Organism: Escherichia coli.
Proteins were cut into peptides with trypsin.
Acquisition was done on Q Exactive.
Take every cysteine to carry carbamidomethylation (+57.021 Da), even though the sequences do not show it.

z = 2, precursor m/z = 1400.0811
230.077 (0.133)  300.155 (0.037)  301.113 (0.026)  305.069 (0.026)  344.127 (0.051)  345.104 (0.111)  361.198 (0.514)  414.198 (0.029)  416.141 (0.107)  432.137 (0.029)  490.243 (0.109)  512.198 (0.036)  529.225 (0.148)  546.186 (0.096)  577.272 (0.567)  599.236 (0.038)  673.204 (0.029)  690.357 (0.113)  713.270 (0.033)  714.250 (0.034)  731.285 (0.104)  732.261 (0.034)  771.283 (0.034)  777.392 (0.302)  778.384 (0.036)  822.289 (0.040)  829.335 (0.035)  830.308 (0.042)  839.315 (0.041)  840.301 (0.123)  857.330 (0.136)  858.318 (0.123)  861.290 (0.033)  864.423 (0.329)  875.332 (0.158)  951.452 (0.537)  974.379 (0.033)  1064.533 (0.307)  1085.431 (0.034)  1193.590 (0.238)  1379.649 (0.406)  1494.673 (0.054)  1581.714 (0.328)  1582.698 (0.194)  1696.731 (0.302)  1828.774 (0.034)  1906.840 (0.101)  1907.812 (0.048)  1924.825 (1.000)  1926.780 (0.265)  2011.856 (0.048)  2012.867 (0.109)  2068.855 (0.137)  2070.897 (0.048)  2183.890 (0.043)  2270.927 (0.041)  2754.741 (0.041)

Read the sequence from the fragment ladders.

The uncharged mass of the precursor at m/z 1400.0811 (2+) is 2798.148 Da.

Reading from the C-terminal end, the y series starts at water plus a proton (19.018):
y2 361.198: +342.180 = a gap consistent with R + W
y3 490.243: +129.045 = E
y4 577.272: +87.029 = S
y5 690.357: +113.085 = L/I
y6 777.392: +87.035 = S
y7 864.423: +87.031 = S
y8 951.452: +87.029 = S
y9 1064.533: +113.081 = L/I
y10 1193.590: +129.057 = E
y12 1379.649: +186.059 = a gap consistent with A + D, or E + G
y13 1494.673: +115.024 = D
y14 1581.714: +87.041 = S
y15 1696.731: +115.017 = D
y17 1924.825: +228.094 = a gap consistent with D + L/I, or E + V, or M + P, or N + N
y18 2011.856: +87.031 = S
y20 2183.890: +172.034 = a gap consistent with D + G
y21 2270.927: +87.037 = S
From the last y ion to the whole peptide (MH+): 528.23 = an unresolved gap

b series (read from the N-terminus; start 1.007, a proton):
b? 300.155: +299.148 = a gap consistent with L/I + W
b? 414.198: +114.043 = N
b? 529.225: +115.027 = D
b? 731.285: +202.060 = a gap consistent with A + M, or D + S
b? 875.332: +144.047 = a gap consistent with G + S

Across the two ladders, b 731.285 to the complement of y 2183.890: 115.01 = D
Across the two ladders, b 731.285 to the complement of y 2011.856: 57.02 = G

These steps get as far as {299.148}NDSDGS{228.094}DSD{186.059}ELSSSLSE{342.180}, leaving the gaps open. Leu and Ile weigh the same, so both are written L.

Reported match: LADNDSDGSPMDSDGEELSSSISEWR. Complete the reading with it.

299.148: LAD, 299.148 by calculation
228.094: PM, 228.093 by calculation
186.059: GE, 186.064 by calculation
342.180: WR, 342.180 by calculation
The peptide's calculated mass is 2798.146 Da.

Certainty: 99%
Marked peaks: y17 (1924.825); y4 (577.272); y8 (951.452); y2 (361.198); y12 (1379.649); y7 (864.423); y14 (1581.714); y9 (1064.533); y6 (777.392); y15 (1696.731); y10 (1193.590); b9 (875.332); b5 (529.225); y19 (2068.855); b9-H2O (857.330); int DN (230.077); b9-NH3 (858.318); y5 (690.357); int DND (345.104); y18 isotope (2012.867); y3 (490.243); int ADND (416.141); b7 (731.285); y17-H2O (1906.840); int PMDSD (546.186); y13 (1494.673); int PMD (344.127); y18 (2011.856); y17-NH3 (1907.812); y20 (2183.890); y21 (2270.927); b6-NH3 (599.236); b3 (300.155); b5-NH3 (512.198); b8-NH3 (771.283); b7-NH3 (714.250); b11-H2O (1085.431); b7-H2O (713.270); b4 (414.198); int DNDS (432.137); int ADN (301.113)